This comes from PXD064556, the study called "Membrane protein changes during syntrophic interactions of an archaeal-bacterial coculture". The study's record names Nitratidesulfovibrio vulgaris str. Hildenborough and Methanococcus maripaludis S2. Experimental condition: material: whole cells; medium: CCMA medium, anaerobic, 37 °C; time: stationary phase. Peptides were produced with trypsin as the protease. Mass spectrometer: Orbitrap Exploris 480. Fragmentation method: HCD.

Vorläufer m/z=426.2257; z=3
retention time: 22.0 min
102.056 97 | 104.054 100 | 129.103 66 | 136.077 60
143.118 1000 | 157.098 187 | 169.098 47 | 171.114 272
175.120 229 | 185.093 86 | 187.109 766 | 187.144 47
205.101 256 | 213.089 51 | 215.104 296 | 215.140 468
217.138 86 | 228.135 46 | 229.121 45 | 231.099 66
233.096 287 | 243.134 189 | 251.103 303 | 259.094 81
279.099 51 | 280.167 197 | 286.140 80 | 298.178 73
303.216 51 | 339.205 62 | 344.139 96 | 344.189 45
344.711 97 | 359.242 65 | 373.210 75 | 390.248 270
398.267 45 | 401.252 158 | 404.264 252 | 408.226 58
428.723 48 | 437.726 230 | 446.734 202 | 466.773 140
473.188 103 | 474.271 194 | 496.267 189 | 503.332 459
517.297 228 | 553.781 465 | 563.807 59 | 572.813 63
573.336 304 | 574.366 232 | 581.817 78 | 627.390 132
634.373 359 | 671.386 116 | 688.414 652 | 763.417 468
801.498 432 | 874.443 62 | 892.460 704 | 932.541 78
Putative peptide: AVDVEEMVTKR (confident)
Mods: none; Formula: C53H93N15O19S; Monoisotopic mass: 1275.6493 Da; Precursor mass error: +4.7 ppm; Explained intensity: 52%; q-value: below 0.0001; Neutral mass: 1275.655 Da; Order not shown by the fragments: A1-V2
Fragment matches:
mz,ion
175.120,y1
303.216,y2
404.264,y3
503.332,y4
634.373,y5
763.417,y6
892.460,y7
446.734,y7++
496.267,y8++
553.781,y9++
171.114,b2
286.140,b3
373.210,y6-H2O++
874.443,y7-H2O
437.726,y7-H2O++
143.118,a2
187.109,VD-CO internal
215.104,VD internal
229.121,VE internal
231.099,EE-CO internal
259.094,EE internal
473.188,DVEE internal
102.056,immonium E
104.054,immonium M
Another precursor seems to contribute: LETMINAISKR/3 at m/z 425.91, with b2 243.134, y3 390.248, y5 574.366, y6 688.414, y7 801.498, y8 932.541